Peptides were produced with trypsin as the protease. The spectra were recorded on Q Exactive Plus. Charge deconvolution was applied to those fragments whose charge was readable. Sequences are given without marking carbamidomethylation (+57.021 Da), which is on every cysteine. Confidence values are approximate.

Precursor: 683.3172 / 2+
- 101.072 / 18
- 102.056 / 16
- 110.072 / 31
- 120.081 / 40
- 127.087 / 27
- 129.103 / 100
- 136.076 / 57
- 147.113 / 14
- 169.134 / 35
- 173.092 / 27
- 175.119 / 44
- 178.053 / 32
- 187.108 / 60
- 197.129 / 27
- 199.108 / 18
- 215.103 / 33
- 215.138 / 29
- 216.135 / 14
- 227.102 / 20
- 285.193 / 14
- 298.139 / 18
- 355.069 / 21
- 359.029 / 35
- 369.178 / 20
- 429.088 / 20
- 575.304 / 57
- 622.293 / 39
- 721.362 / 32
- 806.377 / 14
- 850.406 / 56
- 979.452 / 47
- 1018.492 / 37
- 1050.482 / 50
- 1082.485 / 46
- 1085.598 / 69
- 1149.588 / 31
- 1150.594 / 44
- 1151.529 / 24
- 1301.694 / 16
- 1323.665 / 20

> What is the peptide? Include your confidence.
DVTAEEVNDAFR
How sure: almost certain

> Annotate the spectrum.
imm E (102.056), imm F (120.081), y1 (175.119), a2 (187.108), b2 (215.103), b3-18 (298.139), b4-18 (369.178), y5 (622.293), y6 (721.362), y7 (850.406), y8 (979.452), y9 (1050.482), y10 (1151.529)

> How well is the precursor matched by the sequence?
Compared with the calculated m/z (683.3177), the error amounts to -0.7 ppm.

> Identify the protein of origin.
Glyceraldehyde-3-phosphate dehydrogenase (gap, A0A0M7EMA7), residues 251 to 262.

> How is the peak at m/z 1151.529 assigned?
The ion y10 accounts for m/z 1151.529: the last 10 residues (TAEEVNDAFR), charge 1+.